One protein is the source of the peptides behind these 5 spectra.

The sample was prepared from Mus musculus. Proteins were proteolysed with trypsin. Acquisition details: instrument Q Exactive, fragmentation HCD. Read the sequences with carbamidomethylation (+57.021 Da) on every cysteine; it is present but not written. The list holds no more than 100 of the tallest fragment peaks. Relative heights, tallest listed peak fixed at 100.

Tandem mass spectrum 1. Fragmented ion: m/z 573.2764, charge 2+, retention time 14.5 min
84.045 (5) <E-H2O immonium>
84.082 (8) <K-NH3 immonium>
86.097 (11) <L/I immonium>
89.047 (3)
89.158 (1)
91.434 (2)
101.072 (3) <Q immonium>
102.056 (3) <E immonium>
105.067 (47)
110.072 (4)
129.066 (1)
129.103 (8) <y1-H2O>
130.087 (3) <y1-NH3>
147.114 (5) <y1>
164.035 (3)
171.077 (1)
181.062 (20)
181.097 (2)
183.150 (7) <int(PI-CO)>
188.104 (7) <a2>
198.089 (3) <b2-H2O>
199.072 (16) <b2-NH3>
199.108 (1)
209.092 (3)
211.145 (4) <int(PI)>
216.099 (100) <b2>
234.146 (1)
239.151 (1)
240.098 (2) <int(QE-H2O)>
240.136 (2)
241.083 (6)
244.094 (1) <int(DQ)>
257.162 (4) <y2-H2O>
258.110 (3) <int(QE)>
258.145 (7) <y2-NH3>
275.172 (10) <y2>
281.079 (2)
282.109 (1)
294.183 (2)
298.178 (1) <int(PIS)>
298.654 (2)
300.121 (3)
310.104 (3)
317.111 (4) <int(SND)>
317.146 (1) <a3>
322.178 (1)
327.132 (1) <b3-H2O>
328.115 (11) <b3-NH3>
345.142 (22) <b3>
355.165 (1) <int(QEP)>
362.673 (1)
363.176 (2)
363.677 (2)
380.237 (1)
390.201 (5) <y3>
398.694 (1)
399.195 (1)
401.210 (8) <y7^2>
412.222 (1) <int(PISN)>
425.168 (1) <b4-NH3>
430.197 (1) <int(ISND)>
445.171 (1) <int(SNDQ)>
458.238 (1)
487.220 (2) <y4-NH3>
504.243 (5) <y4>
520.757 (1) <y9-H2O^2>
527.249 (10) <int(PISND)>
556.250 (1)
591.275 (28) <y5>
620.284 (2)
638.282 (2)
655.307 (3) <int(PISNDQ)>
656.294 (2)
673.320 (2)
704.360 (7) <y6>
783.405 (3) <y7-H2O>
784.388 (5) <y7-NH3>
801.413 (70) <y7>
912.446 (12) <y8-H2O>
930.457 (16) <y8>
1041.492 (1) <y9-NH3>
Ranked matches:
1. SQEPISNDQK	confident

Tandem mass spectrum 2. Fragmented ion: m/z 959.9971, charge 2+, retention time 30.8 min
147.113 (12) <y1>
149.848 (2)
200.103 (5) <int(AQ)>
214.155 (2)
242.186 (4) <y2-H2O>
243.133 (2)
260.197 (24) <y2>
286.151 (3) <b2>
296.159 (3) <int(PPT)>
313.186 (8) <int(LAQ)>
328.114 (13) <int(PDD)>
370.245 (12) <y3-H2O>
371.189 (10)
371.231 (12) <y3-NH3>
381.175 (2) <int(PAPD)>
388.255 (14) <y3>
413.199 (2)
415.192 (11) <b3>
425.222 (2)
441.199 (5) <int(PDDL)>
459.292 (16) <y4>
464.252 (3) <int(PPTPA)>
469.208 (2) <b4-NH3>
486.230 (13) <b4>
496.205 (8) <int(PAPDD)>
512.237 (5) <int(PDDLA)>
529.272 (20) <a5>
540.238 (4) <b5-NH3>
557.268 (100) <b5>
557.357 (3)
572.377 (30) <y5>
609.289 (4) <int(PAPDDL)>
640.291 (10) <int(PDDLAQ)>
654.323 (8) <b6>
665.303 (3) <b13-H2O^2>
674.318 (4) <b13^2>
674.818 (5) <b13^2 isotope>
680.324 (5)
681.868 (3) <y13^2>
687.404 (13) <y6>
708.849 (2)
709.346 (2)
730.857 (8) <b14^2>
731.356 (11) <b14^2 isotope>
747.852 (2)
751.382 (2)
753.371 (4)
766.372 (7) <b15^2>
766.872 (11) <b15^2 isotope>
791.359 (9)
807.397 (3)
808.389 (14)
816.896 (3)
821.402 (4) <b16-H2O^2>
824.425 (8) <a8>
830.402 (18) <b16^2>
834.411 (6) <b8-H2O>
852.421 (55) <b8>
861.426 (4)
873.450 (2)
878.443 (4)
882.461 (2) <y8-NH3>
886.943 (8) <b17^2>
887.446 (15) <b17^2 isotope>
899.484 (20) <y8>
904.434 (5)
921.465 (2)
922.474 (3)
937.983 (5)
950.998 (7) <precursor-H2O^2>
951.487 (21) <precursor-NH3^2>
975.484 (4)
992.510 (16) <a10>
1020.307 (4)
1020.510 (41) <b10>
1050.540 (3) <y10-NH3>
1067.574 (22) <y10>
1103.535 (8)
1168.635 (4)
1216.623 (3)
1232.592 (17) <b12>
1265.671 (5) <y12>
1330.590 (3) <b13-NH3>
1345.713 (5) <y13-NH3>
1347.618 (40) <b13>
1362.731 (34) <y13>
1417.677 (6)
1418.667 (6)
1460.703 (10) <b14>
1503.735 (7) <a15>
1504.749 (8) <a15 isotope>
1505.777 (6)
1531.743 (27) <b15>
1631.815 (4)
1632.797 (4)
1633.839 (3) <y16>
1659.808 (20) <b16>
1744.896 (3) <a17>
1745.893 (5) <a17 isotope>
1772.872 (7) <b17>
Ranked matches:
1. REEAAPPTPAPDDLAQLK	confident

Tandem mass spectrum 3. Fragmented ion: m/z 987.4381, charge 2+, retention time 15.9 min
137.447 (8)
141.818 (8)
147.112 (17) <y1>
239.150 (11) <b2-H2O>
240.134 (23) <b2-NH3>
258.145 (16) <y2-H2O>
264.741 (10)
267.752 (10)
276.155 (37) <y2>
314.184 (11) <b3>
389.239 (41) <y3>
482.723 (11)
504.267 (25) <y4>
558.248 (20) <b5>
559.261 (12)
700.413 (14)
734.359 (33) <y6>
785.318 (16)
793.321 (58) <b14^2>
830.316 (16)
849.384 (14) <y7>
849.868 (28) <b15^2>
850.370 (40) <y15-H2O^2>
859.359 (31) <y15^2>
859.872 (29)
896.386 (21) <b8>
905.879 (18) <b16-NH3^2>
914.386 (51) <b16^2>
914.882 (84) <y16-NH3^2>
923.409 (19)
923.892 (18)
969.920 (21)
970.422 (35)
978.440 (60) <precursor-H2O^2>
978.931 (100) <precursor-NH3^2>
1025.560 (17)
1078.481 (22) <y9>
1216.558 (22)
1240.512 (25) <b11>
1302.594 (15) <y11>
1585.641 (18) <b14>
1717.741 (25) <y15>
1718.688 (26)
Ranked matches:
1. KQGEDNSHTQDTEDLEK	confident

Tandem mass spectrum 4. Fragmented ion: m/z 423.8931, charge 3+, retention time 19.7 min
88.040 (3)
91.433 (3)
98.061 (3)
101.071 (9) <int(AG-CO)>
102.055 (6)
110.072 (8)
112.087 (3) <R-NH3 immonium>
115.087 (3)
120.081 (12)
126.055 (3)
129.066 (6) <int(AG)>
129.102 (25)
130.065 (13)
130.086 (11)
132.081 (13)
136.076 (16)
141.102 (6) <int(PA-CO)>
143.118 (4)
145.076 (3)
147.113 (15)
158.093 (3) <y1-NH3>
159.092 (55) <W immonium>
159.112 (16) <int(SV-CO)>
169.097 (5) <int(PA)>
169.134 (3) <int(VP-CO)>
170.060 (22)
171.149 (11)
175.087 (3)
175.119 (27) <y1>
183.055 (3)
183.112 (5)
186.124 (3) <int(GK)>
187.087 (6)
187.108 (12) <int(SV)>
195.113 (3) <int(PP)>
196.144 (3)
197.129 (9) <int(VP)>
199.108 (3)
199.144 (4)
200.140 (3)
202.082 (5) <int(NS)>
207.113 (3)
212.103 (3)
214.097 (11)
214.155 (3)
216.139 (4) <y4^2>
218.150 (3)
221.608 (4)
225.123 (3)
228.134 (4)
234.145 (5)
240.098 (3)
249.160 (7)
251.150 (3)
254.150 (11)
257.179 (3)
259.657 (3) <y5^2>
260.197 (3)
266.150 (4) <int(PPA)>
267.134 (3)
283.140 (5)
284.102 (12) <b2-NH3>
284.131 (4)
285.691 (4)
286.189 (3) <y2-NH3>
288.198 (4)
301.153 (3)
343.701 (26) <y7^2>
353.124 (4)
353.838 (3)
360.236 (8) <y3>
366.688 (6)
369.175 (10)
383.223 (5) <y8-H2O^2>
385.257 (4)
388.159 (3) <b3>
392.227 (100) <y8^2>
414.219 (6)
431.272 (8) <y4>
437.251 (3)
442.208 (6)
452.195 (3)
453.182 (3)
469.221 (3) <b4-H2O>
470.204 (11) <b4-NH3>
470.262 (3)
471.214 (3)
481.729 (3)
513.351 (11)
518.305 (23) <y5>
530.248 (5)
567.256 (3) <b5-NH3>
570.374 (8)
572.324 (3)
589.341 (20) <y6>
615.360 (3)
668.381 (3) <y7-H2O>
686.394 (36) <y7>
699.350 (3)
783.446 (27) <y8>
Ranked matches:
1. WNSVPPASAGKR	confident

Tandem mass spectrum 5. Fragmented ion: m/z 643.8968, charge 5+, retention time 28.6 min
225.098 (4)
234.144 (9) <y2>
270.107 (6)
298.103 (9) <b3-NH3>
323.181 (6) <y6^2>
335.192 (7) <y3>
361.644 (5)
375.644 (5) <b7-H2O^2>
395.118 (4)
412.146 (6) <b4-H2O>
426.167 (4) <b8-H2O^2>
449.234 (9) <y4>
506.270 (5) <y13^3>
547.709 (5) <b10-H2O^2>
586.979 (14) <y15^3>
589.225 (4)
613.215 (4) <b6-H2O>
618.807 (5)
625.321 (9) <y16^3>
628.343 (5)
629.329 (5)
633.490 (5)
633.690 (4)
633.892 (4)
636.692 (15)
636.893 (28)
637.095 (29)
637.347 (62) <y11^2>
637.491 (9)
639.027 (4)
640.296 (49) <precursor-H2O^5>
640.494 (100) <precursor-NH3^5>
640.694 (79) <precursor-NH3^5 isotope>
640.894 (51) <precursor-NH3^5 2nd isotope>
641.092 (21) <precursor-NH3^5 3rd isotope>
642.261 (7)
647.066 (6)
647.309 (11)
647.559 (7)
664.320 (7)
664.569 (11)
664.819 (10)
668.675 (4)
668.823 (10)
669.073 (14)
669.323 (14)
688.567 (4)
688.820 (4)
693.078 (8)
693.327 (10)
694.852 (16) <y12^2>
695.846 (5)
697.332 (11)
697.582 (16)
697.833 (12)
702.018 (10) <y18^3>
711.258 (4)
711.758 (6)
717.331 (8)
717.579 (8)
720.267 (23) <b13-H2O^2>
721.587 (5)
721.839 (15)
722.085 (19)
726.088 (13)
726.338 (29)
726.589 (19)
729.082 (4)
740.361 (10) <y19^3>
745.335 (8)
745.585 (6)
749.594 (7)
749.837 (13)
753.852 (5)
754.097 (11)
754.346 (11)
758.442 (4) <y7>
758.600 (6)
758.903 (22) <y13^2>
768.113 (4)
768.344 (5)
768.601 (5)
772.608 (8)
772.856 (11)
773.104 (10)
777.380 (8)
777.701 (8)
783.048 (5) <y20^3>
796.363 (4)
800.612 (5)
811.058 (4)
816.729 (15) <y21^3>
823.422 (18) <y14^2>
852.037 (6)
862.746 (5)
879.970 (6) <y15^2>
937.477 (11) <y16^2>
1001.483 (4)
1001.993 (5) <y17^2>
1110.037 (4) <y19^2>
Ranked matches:
1. QGEDNSHTQDTEDLEKDTREELPVNTSK	confident

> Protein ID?
Protein LYRIC (Mtdh, Q80WJ7).

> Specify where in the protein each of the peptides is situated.
REEAAPPTPAPDDLAQLK (89-106), WNSVPPASAGKR (301-312), SQEPISNDQK (412-421), KQGEDNSHTQDTEDLEK (448-464), QGEDNSHTQDTEDLEKDTREELPVNTSK (449-476).

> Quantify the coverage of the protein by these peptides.
12% (69 of 579 residues).